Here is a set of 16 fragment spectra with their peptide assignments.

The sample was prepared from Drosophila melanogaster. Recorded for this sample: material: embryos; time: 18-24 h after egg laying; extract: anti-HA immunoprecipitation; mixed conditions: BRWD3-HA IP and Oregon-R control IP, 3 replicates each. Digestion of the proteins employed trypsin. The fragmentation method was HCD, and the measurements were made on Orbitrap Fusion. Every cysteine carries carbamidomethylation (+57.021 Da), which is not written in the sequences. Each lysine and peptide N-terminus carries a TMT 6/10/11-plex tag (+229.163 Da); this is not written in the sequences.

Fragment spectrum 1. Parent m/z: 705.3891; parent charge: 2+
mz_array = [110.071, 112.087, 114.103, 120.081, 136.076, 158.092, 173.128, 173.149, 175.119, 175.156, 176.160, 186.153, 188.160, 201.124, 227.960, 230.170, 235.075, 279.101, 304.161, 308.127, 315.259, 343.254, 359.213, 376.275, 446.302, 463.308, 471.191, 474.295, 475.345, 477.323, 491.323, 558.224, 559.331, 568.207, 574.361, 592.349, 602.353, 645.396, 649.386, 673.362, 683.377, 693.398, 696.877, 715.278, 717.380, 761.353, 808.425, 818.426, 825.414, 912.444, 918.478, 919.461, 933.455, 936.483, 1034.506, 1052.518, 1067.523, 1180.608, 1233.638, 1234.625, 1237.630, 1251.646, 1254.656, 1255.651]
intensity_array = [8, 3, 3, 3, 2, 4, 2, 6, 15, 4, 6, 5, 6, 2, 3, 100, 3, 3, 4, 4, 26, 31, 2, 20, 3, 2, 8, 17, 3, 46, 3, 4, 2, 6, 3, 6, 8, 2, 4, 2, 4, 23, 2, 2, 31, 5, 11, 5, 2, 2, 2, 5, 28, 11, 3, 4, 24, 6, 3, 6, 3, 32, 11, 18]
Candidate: IMQDTDTK, firm, 99%
From protein: IGF-II mRNA-binding protein, isoform L (Imp, M9NF14)
Precursor neutral mass: 1408.764 Da
Peak assignments:
y1 +K 376.275
y2 +T 477.323
y3 +D 592.349
y4 +T 693.398
y5 +D 808.425
y6 +Q 936.483
y7 +M 1067.523
b1 +I 343.254
b2 +M 474.295
b3 +Q 602.353
b4 +D 717.380
b5 +T 818.426
b6 +D 933.455
b7 +T 1034.506
y6-H2O 918.478
y6-NH3 919.461
a1 315.259
a2 446.302
a3 574.361
p-NH3++ 696.877
whole tag 230.170

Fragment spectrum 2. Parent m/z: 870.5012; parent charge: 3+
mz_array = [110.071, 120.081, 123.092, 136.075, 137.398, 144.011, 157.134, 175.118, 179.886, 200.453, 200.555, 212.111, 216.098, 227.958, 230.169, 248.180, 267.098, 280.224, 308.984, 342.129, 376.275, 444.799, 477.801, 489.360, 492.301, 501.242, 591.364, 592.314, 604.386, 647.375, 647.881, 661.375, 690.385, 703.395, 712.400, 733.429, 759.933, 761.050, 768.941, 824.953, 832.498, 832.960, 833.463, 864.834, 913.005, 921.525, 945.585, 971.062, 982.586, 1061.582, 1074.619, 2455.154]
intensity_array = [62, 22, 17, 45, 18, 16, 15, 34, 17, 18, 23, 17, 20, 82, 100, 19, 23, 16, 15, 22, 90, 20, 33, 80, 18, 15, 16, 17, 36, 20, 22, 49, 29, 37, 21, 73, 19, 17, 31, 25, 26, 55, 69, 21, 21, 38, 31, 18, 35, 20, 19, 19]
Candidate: TIRPVGEPGANTLELVEDLK, good, 90%
From protein: Protoporphyrinogen oxidase (Ppox, Q9U8D0)
Precursor neutral mass: 2608.482 Da
Peak assignments:
y1 +K 376.275
y2 +L 489.360
y3 +D 604.386
y4 +E 733.429
y5 +V 832.498
y6 +L 945.585
y7 +E 1074.619
b7 982.586
b11++ 661.375
b14++ +TLE 832.960
b13-NH3++ 759.933
p-NH3+++ 864.834
whole tag 230.169
b14++ isotope 833.463

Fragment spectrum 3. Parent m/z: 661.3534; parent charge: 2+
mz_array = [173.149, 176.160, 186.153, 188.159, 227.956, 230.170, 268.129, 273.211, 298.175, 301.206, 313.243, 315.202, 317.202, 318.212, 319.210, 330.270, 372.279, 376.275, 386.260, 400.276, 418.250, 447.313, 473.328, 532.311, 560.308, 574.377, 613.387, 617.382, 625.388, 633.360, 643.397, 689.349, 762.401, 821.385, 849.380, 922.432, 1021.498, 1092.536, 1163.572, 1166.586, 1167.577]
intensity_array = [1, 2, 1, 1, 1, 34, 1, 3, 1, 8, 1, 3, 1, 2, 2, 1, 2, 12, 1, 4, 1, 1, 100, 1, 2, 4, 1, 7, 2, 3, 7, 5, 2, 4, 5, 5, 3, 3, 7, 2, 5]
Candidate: AVCECPK, firm, 99%
From protein: Asperous, isoform A (aspr, Q9W5X1)
Precursor neutral mass: 1320.692 Da
Peak assignments:
y1 +K 376.275
y2 +P 473.328
y3 +C 633.360
y4 +E 762.401
y5 +C 922.432
y6 +V 1021.498
b1 +A 301.206
b2 +V 400.276
b3 +C 560.308
b4 +E 689.349
b5 +C 849.380
a1 273.211
a2 372.279
a3 532.311
a5 821.385
whole tag 230.170

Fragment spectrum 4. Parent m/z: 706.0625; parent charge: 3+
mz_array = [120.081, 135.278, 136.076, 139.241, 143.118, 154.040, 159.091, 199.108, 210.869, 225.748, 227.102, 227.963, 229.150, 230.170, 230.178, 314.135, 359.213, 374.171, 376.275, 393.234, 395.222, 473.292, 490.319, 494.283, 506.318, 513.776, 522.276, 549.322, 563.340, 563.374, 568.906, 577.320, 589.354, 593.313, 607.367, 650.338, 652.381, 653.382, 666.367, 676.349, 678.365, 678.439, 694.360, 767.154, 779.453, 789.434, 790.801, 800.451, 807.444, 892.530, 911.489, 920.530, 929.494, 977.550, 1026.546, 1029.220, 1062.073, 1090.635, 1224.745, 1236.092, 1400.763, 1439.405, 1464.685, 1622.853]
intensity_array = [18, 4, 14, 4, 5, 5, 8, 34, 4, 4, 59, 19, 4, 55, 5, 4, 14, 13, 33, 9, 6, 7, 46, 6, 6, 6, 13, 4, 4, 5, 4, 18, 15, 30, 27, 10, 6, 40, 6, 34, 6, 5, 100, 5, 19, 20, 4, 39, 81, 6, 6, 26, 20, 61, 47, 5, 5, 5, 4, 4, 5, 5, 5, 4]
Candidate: EYATIIGIPEFYNK, firm, 99%
Precursor neutral mass: 2115.166 Da
Peak assignments:
y1 +K 376.275
y2 +N 490.319
y3 +Y 653.382
y4 +F 800.451
y5 +E 929.494
y6 +P 1026.546
y6++ 513.776
b1 +E 359.213
b2 +Y 522.276
b3 +A 593.313
b4 +T 694.360
b5 +I 807.444
b6 +I 920.530
b7 +G 977.550
b8 +I 1090.635
y2-NH3 473.292
y5-H2O 911.489
b4-H2O 676.349
b5-H2O 789.434
a2 494.283
a4 666.367
a5 779.453
a6 892.530
int. PE-CO 199.108
int. PE 227.102
int. PEF 374.171
imm. F 120.081
imm. Y 136.076
whole tag 230.170

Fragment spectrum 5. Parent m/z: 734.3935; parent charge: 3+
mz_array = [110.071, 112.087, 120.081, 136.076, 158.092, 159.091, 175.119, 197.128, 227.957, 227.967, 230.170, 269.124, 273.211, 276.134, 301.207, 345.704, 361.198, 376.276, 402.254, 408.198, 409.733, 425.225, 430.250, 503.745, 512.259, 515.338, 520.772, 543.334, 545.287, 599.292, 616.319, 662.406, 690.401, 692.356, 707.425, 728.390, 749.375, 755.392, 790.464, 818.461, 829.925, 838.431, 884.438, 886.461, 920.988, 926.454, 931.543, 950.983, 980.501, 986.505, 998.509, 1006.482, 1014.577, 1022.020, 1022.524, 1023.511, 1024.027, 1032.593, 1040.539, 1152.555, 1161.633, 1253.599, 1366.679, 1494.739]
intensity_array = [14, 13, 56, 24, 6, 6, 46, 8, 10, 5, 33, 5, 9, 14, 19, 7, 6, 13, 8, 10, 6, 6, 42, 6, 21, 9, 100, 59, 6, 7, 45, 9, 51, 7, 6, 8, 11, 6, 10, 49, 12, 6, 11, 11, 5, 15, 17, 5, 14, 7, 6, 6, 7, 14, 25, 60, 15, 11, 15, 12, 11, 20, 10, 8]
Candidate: AEIFQLTEPGNRPASWR, firm, 99%
From protein: Nucleoporin Ndc1 (Ndc1, Q9VCG4)
Precursor neutral mass: 2200.159 Da
Peak assignments:
y1 +R 175.119
y2 +W 361.198
y5 +PAS 616.319
y7 +NR 886.461
y9 +PG 1040.539
y9++ 520.772
y12++ +LTE 692.356
y14++ +FQ 829.925
y16++ +EI 950.983
b1 +A 301.207
b2 +E 430.250
b3 +I 543.334
b4 +F 690.401
b5 +Q 818.461
b6 +L 931.543
b7 +T 1032.593
b8 +E 1161.633
b15++ 920.988
y1-NH3 158.092
y5-NH3 599.292
y6-NH3 755.392
y8-NH3 926.454
y9-H2O 1022.524
y9-NH3 1023.511
y9-NH3++ 512.259
y10-NH3 1152.555
y11-NH3 1253.599
y12-NH3 1366.679
y13-NH3 1494.739
b7-H2O 1014.577
a1 273.211
a2 402.254
a3 515.338
a4 662.406
a5 790.464
p-H2O+++ 728.390
int. PGN 269.124
int. FQ 276.134
int. PGNR 425.225
imm. R-NH3 112.087
imm. F 120.081
imm. W 159.091
whole tag 230.170

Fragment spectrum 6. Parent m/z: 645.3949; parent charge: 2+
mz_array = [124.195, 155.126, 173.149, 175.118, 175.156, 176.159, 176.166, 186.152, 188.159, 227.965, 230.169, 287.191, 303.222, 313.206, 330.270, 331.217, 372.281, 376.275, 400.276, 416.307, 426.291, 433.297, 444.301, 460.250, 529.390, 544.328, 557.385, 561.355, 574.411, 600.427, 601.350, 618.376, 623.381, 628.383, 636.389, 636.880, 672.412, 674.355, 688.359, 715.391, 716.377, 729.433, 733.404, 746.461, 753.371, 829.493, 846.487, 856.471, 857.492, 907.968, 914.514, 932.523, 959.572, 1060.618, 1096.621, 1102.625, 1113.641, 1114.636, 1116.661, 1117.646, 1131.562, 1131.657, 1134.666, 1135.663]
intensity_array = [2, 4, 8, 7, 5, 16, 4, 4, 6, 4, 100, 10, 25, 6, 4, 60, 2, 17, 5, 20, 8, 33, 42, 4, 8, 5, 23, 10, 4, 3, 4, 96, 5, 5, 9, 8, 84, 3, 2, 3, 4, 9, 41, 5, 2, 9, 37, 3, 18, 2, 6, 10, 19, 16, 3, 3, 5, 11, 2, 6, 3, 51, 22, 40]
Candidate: TIIDGQGK, firm, 99%
From protein: Apolipophorins (apolpp, Q9V496)
Precursor neutral mass: 1288.775 Da
Peak assignments:
y1 +K 376.275
y2 +G 433.297
y3 +Q 561.355
y4 +G 618.376
y5 +D 733.404
y6 +I 846.487
y7 +I 959.572
b1 +T 331.217
b2 +I 444.301
b3 +I 557.385
b4 +D 672.412
b5 +G 729.433
b6 +Q 857.492
b7 +G 914.514
y3-NH3 544.328
y4-NH3 601.350
y5-H2O 715.391
y5-NH3 716.377
b2-H2O 426.291
a1 303.222
a2 416.307
a3 529.390
a6 829.493
p-H2O++ 636.389
p-NH3++ 636.880
whole tag 230.169

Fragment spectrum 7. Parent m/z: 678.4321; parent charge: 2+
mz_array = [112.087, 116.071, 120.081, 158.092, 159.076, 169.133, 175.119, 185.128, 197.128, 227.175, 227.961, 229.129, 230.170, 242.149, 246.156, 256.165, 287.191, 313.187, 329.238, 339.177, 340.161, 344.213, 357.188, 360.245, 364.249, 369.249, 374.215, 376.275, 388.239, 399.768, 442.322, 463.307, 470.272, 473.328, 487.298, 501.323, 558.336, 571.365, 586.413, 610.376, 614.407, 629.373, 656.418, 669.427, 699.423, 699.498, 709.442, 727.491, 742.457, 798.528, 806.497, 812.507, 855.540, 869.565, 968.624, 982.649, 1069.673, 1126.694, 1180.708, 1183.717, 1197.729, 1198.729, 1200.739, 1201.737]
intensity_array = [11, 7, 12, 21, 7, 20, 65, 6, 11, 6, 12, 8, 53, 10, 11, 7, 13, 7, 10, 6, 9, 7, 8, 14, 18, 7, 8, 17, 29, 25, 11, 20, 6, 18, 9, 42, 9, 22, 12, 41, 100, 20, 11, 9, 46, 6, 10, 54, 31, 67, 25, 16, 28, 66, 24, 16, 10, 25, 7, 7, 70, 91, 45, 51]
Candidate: GTLLIAALQAR, firm, 99%
From protein: Dolichyl-diphosphooligosaccharide--protein glycosyltransferase 48 kDa subunit (Ost48, Q24319)
Precursor neutral mass: 1354.850 Da
Peak assignments:
y1 +R 175.119
y2 +A 246.156
y3 +Q 374.215
y4 +L 487.298
y5 +A 558.336
y6 +A 629.373
y7 +I 742.457
y8 +L 855.540
y9 +L 968.624
y10 +T 1069.673
b1 +G 287.191
b2 +T 388.239
b3 +L 501.323
b4 +L 614.407
b5 +I 727.491
b6 +A 798.528
b7 +A 869.565
b8 +L 982.649
y1-NH3 158.092
y2-NH3 229.129
y3-NH3 357.188
y4-NH3 470.272
a2 360.245
a3 473.328
a4 586.413
a5 699.498
p-H2O++ 669.427
int. IA 185.128
int. LL 227.175
int. LQ 242.149
int. IAA 256.165
int. ALQ 313.187
int. LIAA 369.249
imm. R-NH3 112.087
whole tag 230.170

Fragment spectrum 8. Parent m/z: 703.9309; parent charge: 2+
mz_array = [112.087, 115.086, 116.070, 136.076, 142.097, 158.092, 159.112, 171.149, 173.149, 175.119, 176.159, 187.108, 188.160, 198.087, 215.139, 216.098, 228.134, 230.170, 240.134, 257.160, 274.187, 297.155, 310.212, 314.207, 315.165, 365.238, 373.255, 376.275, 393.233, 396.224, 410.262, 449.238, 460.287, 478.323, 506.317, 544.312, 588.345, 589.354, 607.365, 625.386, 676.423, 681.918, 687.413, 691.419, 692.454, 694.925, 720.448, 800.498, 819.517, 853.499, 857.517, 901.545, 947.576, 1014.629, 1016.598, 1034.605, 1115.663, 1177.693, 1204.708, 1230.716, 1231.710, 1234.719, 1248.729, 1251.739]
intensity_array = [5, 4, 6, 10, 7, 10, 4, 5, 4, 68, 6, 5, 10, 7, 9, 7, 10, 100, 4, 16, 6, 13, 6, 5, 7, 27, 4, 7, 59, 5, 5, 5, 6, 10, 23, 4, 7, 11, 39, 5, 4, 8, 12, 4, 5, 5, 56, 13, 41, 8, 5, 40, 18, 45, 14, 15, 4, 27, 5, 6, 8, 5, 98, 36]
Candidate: YITIVQSVVR, firm, 99%
Precursor neutral mass: 1405.847 Da
Peak assignments:
y1 +R 175.119
y2 +V 274.187
y3 +V 373.255
y4 +S 460.287
y5 +Q 588.345
y6 +V 687.413
y7 +I 800.498
y8 +T 901.545
y9 +I 1014.629
b1 +Y 393.233
b2 +I 506.317
b3 +T 607.365
b4 +I 720.448
b5 +V 819.517
b6 +Q 947.576
b7 +S 1034.605
y1-NH3 158.092
y2-NH3 257.160
b3-H2O 589.354
b7-H2O 1016.598
b8-H2O 1115.663
a1 365.238
a2 478.323
a4 692.454
p-H2O++ 694.925
int. SV-CO 159.112
int. SV 187.108
int. QS-H2O 198.087
int. IT 215.139
int. QS 216.098
int. VQ 228.134
int. VQS-H2O 297.155
int. TIV 314.207
int. VQS 315.165
imm. R-NH3 112.087
imm. Y 136.076
whole tag 230.170

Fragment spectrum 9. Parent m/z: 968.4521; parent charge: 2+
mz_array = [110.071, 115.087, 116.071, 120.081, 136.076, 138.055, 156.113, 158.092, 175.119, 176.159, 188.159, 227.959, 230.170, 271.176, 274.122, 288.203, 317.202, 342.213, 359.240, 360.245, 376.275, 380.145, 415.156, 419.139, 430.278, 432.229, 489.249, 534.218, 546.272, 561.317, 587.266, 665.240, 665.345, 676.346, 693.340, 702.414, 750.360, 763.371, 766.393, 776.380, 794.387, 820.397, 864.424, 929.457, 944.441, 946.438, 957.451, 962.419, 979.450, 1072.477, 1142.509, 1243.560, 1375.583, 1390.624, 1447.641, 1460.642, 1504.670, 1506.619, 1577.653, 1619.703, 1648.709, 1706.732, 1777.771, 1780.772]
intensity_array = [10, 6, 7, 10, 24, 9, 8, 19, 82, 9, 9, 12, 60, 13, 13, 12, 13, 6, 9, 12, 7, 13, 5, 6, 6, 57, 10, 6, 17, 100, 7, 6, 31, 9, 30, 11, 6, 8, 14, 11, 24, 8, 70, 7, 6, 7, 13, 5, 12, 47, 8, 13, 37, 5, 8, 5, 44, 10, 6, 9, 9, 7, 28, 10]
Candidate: SDGGFTYDTSDMAAIR, firm, 99%
From protein: Probable arginine--tRNA ligase, cytoplasmic (ArgRS, Q9VXN4)
Precursor neutral mass: 1934.890 Da
Peak assignments:
y1 +R 175.119
y2 +I 288.203
y3 +A 359.240
y4 +A 430.278
y5 +M 561.317
y6 +D 676.346
y7 +S 763.371
y8 +T 864.424
y9 +D 979.450
y10 +Y 1142.509
y11 +T 1243.560
y12 +F 1390.624
y13 +G 1447.641
y14 +G 1504.670
y15 +D 1619.703
b1 +S 317.202
b2 +D 432.229
b3 +G 489.249
b4 +G 546.272
b5 +F 693.340
b6 +T 794.387
b7 +Y 957.451
b8 +D 1072.477
b11 +TSD 1375.583
b12 +M 1506.619
b13 +A 1577.653
b14 +A 1648.709
y1-NH3 158.092
y2-NH3 271.176
y3-NH3 342.213
y9-NH3 962.419
b6-H2O 776.380
a5 665.345
a6 766.393
a7 929.457
int. MAA 274.122
int. TYD 380.145
int. DTSD 419.139
imm. F 120.081
imm. Y 136.076
whole tag 230.170

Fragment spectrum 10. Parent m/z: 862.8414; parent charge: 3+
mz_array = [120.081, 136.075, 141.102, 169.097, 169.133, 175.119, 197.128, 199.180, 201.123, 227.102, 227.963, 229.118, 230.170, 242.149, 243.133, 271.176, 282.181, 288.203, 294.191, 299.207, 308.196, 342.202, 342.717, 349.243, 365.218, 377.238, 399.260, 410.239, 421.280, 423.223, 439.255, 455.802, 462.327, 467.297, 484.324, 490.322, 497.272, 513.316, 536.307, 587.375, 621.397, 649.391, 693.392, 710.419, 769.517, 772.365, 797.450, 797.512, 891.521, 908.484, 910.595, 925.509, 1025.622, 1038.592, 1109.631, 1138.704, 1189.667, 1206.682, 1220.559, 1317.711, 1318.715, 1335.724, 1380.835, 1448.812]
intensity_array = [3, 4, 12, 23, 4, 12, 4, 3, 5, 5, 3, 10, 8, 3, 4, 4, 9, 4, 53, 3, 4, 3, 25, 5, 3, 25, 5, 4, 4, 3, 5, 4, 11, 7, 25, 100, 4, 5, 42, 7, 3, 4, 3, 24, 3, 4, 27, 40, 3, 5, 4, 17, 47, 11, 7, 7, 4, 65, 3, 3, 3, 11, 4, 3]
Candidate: FIPPLLDLLEPALQSPEPVLR, firm, 99%
Precursor neutral mass: 2585.502 Da
Peak assignments:
y1 +R 175.119
y2 +L 288.203
y4 +PV 484.324
y6 +PE 710.419
y7 +S 797.450
y8 +Q 925.509
y9 +L 1038.592
y10 +A 1109.631
y11 +P 1206.682
y12 +E 1335.724
y13 +L 1448.812
b1 +F 377.238
b2 +I 490.322
b3 +P 587.375
b5 +PL 797.512
b6 +L 910.595
b7 +D 1025.622
b8 +L 1138.704
b10 +LE 1380.835
y2-NH3 271.176
y4-NH3 467.297
y6-NH3 693.392
y8-NH3 908.484
y12-H2O 1317.711
a1 349.243
a2 462.327
a5 769.517
int. PA-CO 141.102
int. PA 169.097
int. PV-CO 169.133
int. PV 197.128
int. LD-CO 201.123
int. EP 227.102
int. LD 229.118
int. LQ 242.149
int. LE 243.133
int. PAL 282.181
int. IPP 308.196
int. LLD 342.202
int. PALQ 410.239
int. IPPL 421.280
int. PEPV 423.223
int. PLLD 439.255
int. PALQS 497.272
int. PPLLD 536.307
int. PPLLDL 649.391
imm. F 120.081
whole tag 230.170
y12-H2O isotope 1318.715

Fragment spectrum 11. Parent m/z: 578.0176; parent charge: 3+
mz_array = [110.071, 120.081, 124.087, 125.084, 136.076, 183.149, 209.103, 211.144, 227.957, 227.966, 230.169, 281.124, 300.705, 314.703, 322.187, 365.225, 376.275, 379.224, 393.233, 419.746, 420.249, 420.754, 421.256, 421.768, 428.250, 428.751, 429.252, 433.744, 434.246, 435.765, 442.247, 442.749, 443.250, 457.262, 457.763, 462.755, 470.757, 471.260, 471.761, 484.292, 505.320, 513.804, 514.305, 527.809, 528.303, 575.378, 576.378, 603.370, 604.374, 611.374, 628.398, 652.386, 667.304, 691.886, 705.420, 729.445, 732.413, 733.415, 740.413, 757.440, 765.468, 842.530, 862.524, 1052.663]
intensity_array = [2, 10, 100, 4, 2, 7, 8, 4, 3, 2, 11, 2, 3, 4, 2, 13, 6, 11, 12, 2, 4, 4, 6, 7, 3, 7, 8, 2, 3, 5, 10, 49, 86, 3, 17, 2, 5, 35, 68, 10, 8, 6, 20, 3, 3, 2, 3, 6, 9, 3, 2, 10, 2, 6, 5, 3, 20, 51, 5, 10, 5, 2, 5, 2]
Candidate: RLEEIPLFEK, good, 90%
From protein: Eukaryotic translation initiation factor 3 subunit A (eIF3a, Q9VN25)
Precursor neutral mass: 1731.031 Da
Peak assignments:
y1 +K 376.275
y2 +E 505.320
y3 +F 652.386
y4 +L 765.468
y5 +P 862.524
b3 +RLE 628.398
b3++ 314.703
b4 +E 757.440
b4++ 379.224
b5++ +I 435.765
b6++ +P 484.292
b3-NH3 611.374
b4-NH3 740.413
a4 729.445
imm. F 120.081
whole tag 230.169

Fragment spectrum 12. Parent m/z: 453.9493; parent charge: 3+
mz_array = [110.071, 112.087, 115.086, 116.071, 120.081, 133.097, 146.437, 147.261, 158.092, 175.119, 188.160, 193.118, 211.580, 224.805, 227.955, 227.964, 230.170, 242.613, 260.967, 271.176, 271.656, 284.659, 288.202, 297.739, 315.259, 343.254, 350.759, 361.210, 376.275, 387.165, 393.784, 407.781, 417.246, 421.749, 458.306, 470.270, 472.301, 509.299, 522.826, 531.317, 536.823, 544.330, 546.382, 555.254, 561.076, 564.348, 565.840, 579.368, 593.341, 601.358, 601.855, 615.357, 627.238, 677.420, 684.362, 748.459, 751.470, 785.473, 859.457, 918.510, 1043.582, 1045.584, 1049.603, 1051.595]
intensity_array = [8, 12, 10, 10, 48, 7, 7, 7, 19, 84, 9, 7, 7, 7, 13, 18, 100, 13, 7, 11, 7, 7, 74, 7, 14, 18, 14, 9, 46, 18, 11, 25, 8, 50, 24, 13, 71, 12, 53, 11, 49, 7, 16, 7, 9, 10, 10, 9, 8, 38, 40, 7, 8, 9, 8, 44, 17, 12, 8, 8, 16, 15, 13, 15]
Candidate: IKNEELR, firm, 98%
Precursor neutral mass: 1358.826 Da
Peak assignments:
y1 +R 175.119
y2 +L 288.202
y3 +E 417.246
y6++ +KNE 509.299
b1 +I 343.254
b2++ +K 350.759
b3++ +N 407.781
b4++ +E 472.301
b5++ +E 536.823
y1-NH3 158.092
y2-NH3 271.176
a1 315.259
imm. R-NH3 112.087
whole tag 230.170

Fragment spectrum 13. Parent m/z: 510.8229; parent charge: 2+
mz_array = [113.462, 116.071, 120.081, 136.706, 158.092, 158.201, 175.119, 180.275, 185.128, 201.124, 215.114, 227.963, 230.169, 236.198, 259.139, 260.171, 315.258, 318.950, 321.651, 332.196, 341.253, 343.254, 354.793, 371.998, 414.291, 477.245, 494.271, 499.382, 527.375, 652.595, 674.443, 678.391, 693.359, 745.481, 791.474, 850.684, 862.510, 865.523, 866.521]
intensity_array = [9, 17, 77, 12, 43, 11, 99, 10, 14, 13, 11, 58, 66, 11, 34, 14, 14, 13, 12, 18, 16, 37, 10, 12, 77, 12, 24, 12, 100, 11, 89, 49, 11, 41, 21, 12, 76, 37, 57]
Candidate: LAIFATR, firm, 99%
Precursor neutral mass: 1019.631 Da
Peak assignments:
y1 +R 175.119
y4 +FAT 494.271
y6 +AI 678.391
b1 +L 343.254
b2 +A 414.291
b3 +I 527.375
b4 +F 674.443
b5 +A 745.481
y1-NH3 158.092
y2-NH3 259.139
y4-NH3 477.245
a1 315.258
a3 499.382
int. AI 185.128
int. AIF 332.196
imm. F 120.081
whole tag 230.169

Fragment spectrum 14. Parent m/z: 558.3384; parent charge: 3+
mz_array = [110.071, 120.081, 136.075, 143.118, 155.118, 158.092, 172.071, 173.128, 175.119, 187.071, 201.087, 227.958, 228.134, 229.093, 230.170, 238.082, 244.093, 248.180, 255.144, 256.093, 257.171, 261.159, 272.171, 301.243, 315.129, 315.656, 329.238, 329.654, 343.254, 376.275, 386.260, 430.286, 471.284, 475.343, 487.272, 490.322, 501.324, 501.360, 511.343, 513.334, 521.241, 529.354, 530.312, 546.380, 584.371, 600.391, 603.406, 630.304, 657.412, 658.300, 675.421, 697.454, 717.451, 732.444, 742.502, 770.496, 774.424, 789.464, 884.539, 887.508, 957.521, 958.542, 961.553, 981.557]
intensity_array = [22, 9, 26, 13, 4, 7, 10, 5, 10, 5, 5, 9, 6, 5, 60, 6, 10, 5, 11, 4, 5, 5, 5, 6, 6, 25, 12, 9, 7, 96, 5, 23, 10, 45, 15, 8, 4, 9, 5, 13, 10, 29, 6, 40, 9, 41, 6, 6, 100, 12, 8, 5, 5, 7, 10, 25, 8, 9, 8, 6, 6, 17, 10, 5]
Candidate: VTVAGLNGGEAVK, firm, 99%
From protein: Protein dj-1beta (dj-1beta, Q9VA37)
Precursor neutral mass: 1671.993 Da
Peak assignments:
y1 +K 376.275
y2 +V 475.343
y3 +A 546.380
y4 +E 675.421
y5 +G 732.444
y6 +G 789.464
b1 +V 329.238
b2 +T 430.286
b3 +V 529.354
b4 +A 600.391
b5 +G 657.412
b6 +L 770.496
b7 +N 884.539
b3-H2O 511.343
b9-NH3 981.557
a1 301.243
a3 501.360
a6 742.502
int. NG 172.071
int. GE 187.071
int. EA 201.087
int. LN 228.134
int. NGG 229.093
int. GGE 244.093
int. GGEA 315.129
whole tag 230.170

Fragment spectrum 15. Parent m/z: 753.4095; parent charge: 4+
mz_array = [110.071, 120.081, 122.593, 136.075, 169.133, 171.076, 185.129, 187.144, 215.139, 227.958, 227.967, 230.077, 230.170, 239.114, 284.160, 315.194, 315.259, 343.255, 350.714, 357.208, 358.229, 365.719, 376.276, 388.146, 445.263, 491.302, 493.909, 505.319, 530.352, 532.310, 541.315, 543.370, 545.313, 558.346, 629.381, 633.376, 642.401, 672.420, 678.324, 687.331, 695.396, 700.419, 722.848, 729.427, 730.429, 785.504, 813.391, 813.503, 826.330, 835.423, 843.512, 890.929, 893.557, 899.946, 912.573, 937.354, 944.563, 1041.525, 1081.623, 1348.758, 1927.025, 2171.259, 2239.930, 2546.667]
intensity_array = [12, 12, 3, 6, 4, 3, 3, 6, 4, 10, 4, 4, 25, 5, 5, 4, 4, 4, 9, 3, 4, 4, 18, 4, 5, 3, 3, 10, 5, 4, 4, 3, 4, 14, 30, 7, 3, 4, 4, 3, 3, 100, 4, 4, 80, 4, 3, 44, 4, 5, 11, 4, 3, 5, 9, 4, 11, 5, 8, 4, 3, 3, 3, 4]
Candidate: QSLAAIVSTIESDNAAEHTLPQEK, firm, 99%
From protein: Dynactin subunit 1 (DCTN1-p150, P13496)
Precursor neutral mass: 3009.609 Da
Peak assignments:
y1 +K 376.276
y2 +E 505.319
y3 +Q 633.376
y4 +P 730.429
y4++ 365.719
y5 +L 843.512
y6 +T 944.563
y7 +H 1081.623
y7++ 541.315
b1 +Q 358.229
b2 +S 445.263
b3 +L 558.346
b4 +A 629.381
b5 +A 700.419
b6 +I 813.503
b7 +V 912.573
y4-NH3++ 357.208
y7-H2O++ 532.310
y14-NH3++ 890.929
a3 530.352
a5 672.420
a6 785.504
int. LA 185.129
int. TI-CO 187.144
int. TI 215.139
int. DN 230.077
int. HT 239.114
int. SDNA 388.146
imm. H 110.071
whole tag 230.170

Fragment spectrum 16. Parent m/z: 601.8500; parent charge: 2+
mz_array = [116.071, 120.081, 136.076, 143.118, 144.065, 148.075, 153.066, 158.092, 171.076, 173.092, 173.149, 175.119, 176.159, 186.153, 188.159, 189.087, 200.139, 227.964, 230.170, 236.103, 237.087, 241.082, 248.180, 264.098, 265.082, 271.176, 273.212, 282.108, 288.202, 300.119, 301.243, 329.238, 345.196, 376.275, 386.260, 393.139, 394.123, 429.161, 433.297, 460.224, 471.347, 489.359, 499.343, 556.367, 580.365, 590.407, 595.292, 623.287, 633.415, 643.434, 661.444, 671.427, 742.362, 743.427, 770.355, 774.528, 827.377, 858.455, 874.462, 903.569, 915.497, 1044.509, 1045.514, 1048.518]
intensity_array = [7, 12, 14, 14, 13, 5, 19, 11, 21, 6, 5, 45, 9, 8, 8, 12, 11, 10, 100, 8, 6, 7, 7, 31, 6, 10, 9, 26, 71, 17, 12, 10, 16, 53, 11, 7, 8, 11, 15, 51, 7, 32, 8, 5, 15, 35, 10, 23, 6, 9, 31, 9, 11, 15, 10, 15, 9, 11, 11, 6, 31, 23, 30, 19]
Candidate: VGITAEDLR, firm, 99%
Precursor neutral mass: 1201.685 Da
Peak assignments:
y1 +R 175.119
y2 +L 288.202
y8 874.462
b1 +V 329.238
b2 +G 386.260
b3 +I 499.343
b5 +TA 671.427
b7 +ED 915.497
y1-NH3 158.092
y2-NH3 271.176
a1 301.243
a3 471.347
a5 643.434
whole tag 230.170